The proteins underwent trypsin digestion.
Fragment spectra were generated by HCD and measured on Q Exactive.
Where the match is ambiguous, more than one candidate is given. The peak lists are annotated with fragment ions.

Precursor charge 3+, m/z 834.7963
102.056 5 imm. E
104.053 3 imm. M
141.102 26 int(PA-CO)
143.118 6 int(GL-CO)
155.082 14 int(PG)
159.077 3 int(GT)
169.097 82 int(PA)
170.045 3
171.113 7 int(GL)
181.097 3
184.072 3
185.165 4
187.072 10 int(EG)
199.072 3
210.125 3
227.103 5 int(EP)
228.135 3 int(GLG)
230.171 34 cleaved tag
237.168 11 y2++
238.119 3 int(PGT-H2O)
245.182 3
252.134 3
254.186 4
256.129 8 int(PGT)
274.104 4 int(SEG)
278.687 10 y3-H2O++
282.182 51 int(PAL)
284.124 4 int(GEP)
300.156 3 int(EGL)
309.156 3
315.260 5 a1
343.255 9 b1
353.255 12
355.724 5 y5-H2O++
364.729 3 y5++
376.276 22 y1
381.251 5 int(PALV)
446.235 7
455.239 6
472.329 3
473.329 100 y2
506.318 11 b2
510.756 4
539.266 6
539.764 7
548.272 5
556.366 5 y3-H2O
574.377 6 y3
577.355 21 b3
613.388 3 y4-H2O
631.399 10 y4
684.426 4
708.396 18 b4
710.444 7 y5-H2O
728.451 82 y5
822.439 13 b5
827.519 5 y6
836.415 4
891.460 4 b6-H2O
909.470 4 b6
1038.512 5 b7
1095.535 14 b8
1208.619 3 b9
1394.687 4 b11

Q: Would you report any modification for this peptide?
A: Yes. Modification entry: a TMT 6/10/11-plex tag on the N-terminus and a TMT 6/10/11-plex tag on K20.

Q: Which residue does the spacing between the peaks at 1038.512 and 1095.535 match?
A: The residue mass of glycine (G) is 57.021, which matches the gap of 57.023.

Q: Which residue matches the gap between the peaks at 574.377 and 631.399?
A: Observed difference: 57.022. Matching residue: glycine (G). Residue mass: 57.021.

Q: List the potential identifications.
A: [TMT6plex]-IYAMNSEGLGEPALVPGTPK[TMT6plex] (99%)